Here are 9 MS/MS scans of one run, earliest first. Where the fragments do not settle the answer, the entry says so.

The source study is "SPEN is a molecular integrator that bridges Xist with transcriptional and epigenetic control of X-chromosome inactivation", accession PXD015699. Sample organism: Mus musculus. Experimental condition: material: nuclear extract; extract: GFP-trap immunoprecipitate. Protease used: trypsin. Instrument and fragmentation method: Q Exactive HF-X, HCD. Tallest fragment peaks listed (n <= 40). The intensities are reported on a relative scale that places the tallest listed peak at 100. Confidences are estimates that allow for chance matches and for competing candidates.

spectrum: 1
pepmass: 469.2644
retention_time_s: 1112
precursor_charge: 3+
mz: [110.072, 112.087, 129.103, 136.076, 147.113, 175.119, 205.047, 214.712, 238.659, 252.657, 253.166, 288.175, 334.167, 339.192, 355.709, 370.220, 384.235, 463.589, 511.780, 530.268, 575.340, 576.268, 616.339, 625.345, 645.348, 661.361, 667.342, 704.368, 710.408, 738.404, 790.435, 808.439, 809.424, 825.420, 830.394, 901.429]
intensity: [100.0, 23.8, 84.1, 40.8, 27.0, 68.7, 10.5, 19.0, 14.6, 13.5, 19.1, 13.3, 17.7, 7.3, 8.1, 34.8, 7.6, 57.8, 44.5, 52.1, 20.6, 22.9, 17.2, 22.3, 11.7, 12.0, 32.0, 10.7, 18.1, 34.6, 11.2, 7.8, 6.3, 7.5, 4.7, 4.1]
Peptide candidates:
- VQRPGEASHLRR (strong, 90%)
Modifications: none | Share of listed intensity explained: 48% | Bonds covered: 5 of 11 | Species: Mus musculus | Observed mass: 1404.771 Da
Ions assigned: 175.119: y1, 370.220: y6²⁺, 511.780: y9²⁺, 384.235: b3, 667.342: b6, 738.404: b7, 825.420: b8, 616.339: b11²⁺, 645.348: y11-NH3²⁺, 463.589: p-NH3³⁺, 110.072: immonium H, 112.087: immonium R-NH3

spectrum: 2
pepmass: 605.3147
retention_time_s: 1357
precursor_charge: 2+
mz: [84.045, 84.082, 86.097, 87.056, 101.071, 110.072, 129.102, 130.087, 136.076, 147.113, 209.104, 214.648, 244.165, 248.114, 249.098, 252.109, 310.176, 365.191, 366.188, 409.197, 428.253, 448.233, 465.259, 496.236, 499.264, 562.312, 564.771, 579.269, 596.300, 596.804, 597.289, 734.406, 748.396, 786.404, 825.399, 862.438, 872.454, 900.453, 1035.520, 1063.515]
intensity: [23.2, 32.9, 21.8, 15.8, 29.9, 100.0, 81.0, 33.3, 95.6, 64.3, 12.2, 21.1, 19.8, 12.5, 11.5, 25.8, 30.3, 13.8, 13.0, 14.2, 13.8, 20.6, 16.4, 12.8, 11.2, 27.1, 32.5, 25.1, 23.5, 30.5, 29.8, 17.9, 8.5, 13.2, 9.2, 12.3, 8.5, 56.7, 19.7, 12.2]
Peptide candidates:
- VRNEISSNYK (strong, 90%)
Modifications: none | Share of listed intensity explained: 51% | Bonds covered: 4 of 9 | Species: Mus musculus | Observed mass: 1208.615 Da
Ions assigned: 147.113: y1, 310.176: y2, 499.264: b4, 786.404: b7, 900.453: b8, 1063.515: b9, 129.102: y1-H2O, 130.087: y1-NH3, 872.454: a8, 1035.520: a9, 596.804: p-NH3²⁺, 84.045: immonium E-H2O, 84.082: immonium K-NH3, 86.097: immonium L/I, 87.056: immonium N, 136.076: immonium Y
Further peaks fit a co-eluting peptide: HNLMTVEQNNGSSQKK (3+), giving 252.109: b2, 365.191: b3, 496.236: b4, 748.396: y7, 862.438: y8

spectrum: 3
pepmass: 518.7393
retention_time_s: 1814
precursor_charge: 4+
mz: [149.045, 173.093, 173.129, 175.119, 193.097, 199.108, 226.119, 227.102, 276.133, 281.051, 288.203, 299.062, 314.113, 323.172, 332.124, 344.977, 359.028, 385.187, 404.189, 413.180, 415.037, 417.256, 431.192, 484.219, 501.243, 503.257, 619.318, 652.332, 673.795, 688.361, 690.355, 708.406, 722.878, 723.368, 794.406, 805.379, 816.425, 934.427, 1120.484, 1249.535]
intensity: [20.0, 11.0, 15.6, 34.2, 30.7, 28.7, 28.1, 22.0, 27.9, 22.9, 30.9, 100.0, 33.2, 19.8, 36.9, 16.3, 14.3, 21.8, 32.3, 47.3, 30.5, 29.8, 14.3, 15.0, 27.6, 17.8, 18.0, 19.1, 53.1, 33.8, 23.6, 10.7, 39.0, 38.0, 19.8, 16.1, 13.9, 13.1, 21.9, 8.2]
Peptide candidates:
- FQQPPQPEGEEDASDGGRK (very strong, 99%)
Modifications: none | Share of listed intensity explained: 29% | Bonds covered: 11 of 18 | Species: Mus musculus | Observed mass: 2070.928 Da
Ions assigned: 417.256: y4, 619.318: y6, 690.355: y7, 805.379: y8, 934.427: y9, 1120.484: y11, 1249.535: y12, 673.795: y13²⁺, 276.133: b2, 404.189: b3, 501.243: b4, 484.219: b4-NH3, 323.172: internal-QPP

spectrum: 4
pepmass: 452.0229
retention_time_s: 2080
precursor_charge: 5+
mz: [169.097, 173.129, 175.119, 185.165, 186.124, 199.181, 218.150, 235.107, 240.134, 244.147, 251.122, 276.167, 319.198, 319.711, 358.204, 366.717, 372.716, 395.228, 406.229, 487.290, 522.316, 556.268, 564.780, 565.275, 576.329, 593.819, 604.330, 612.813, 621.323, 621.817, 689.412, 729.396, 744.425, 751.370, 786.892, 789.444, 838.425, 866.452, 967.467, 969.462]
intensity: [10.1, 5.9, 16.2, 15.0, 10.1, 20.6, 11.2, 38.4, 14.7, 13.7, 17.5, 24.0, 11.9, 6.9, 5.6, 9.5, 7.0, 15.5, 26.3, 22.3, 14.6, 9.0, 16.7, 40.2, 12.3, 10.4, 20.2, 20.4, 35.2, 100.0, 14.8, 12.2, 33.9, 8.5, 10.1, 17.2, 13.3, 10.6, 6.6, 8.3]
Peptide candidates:
- GSDFMFGEKAPAHHPAAVSTAK (strong, 90%)
Modifications: none | Share of listed intensity explained: 25% | Bonds covered: 6 of 21 | Species: Mus musculus | Observed mass: 2255.078 Da
Ions assigned: 218.150: y2, 319.198: y3, 406.229: y4, 576.329: y6, 744.425: y8, 372.716: y8²⁺, 593.819: y12²⁺, 487.290: y5-H2O, 244.147: y5-H2O²⁺, 564.780: p⁴⁺, 240.134: internal-APA

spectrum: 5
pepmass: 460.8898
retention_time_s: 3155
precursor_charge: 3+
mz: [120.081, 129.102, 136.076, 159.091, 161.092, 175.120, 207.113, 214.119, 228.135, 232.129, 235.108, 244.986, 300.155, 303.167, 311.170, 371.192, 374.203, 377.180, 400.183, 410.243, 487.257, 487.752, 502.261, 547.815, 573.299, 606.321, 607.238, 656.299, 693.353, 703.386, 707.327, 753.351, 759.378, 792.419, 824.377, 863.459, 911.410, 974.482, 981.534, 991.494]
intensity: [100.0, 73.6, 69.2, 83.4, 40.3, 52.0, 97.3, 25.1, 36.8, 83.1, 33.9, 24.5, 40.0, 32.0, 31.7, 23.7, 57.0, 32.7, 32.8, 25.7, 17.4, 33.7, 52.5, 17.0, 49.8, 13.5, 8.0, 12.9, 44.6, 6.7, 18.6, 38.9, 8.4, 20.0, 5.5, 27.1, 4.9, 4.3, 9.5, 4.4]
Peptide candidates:
- SFVSSNWAETPR (strong, 90%)
Modifications: none | Share of listed intensity explained: 34% | Bonds covered: 5 of 11 | Species: Mus musculus | Observed mass: 1379.648 Da
Ions assigned: 175.120: y1, 502.261: y4, 573.299: y5, 759.378: y6, 235.108: b2, 207.113: a2, 120.081: immonium F, 159.091: immonium W
Further peaks fit a co-eluting peptide: KKPAGPSVSELIVQAVSSSKER (5+), giving 606.321: y5, 693.353: y6, 792.419: y7, 863.459: y8, 981.534: b10

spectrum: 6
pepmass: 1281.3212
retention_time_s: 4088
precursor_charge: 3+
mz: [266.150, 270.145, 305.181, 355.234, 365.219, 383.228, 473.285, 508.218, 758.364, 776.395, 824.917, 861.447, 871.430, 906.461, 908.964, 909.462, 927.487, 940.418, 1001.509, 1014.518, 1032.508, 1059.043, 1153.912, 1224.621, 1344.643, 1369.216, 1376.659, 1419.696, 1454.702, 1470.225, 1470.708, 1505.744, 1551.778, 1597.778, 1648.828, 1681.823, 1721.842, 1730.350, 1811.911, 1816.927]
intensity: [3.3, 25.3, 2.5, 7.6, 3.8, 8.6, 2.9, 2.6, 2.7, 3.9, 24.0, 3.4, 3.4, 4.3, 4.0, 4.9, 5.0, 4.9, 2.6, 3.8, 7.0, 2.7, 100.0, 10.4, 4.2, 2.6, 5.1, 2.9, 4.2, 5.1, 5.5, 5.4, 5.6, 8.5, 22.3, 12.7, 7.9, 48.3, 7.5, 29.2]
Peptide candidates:
- TAPLPPAGQATTFQMTLNGKPAPPPQSQSPEVEQLGR (strong, 90%)
Modifications: none | Share of listed intensity explained: 57% | Bonds covered: 12 of 36 | Species: Mus musculus | Observed mass: 3840.942 Da
Ions assigned: 473.285: y4, 927.487: y8, 1014.518: y9, 1454.702: y13, 1551.778: y14, 776.395: y14²⁺, 1648.828: y15, 824.917: y15²⁺, 1816.927: y17, 908.964: y17²⁺, 1001.509: y19²⁺, 1597.778: y30²⁺, 1681.823: y32²⁺, 1730.350: y33²⁺, 270.145: b3, 383.228: b4, 909.462: y8-H2O, 1721.842: y33-NH3²⁺, 365.219: b4-H2O, 355.234: a4, 266.150: internal-PPA, 508.218: internal-TFQM

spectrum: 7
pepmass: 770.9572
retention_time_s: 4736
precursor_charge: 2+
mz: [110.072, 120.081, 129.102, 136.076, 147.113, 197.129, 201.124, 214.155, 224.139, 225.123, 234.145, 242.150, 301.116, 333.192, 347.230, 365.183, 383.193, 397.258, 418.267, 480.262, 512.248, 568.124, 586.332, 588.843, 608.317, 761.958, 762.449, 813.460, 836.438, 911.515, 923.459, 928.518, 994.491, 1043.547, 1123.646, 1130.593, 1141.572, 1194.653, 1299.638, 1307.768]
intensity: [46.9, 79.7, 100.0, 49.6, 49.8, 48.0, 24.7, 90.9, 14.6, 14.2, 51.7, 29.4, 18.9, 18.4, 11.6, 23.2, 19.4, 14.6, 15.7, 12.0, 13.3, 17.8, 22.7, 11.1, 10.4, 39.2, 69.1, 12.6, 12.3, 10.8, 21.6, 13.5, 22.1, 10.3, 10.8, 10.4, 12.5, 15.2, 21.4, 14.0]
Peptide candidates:
- QLEAIVRIAEALSK (strong, 90%)
Modifications: none | Share of listed intensity explained: 47% | Bonds covered: 5 of 13 | Species: Mus musculus | Observed mass: 1539.900 Da
Ions assigned: 147.113: y1, 234.145: y2, 347.230: y3, 418.267: y4, 242.150: b2, 1123.646: b10, 1307.768: b12, 129.102: y1-H2O, 224.139: b2-H2O, 225.123: b2-NH3, 588.843: b11-H2O²⁺, 214.155: a2, 761.958: p-H2O²⁺, 762.449: p-NH3²⁺

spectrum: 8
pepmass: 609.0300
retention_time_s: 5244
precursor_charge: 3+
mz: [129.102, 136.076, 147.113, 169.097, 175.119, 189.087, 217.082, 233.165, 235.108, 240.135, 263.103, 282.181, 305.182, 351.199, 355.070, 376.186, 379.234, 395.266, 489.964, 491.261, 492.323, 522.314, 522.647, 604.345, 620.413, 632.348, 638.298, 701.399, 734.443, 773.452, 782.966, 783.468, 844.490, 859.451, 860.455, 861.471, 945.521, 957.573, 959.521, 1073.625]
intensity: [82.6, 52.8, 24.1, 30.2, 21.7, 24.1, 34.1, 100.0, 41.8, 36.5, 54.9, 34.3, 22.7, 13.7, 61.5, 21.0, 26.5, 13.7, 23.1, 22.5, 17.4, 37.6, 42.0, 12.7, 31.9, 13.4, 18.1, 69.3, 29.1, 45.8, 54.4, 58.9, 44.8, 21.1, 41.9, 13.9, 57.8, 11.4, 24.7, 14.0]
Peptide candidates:
- LFPPAILKPFPLWTGK (very strong, 99%)
Modifications: none | Share of listed intensity explained: 54% | Bonds covered: 8 of 15 | Species: Mus musculus | Observed mass: 1824.068 Da
Ions assigned: 147.113: y1, 305.182: y3, 491.261: y4, 604.345: y5, 701.399: y6, 351.199: y6²⁺, 945.521: y8, 734.443: y13²⁺, 489.964: y13³⁺, 782.966: y14²⁺, 522.314: y14³⁺, 129.102: y1-H2O, 233.165: a2, 282.181: internal-PAI, 379.234: internal-PPAI, 395.266: internal-PAIL, 620.413: internal-PPAILK, 522.647: y14³⁺ iso1, 783.468: y14²⁺ iso1

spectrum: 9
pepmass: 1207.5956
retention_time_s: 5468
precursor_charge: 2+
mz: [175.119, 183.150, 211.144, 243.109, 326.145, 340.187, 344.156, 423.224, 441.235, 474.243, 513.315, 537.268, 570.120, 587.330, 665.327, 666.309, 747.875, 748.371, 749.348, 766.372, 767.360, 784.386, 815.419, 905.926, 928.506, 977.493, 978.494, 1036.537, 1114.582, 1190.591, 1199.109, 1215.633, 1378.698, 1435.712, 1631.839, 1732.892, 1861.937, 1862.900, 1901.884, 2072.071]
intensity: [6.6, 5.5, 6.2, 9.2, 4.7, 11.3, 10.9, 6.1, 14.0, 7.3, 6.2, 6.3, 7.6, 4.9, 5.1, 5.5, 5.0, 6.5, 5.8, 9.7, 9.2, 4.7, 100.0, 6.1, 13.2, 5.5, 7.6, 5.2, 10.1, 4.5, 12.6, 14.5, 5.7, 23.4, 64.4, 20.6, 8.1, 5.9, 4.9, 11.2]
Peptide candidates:
- [-17.0265]-QNTPLETP[+15.9949]VGYTWIPMLQNGR (moderate, 70%)
- [-17.0265]-QNTP[+15.9949]LETPVGYTWIPMLQNGR (very weak, 25%)
Species: Mus musculus | Observed mass: 2413.177 Da
Ions assigned (top candidate): 175.119: y1, 474.243: y4, 587.330: y5, 815.419: y7, 928.506: y8, 1114.582: y9, 1215.633: y10, 1378.698: y11, 1435.712: y12, 537.268: b5, 666.309: b6, 767.360: b7, 749.348: b7-H2O, 183.150: internal-PL-CO, 211.144: internal-PL, 243.109: internal-QN, 340.187: internal-PLE, 441.235: internal-TPLE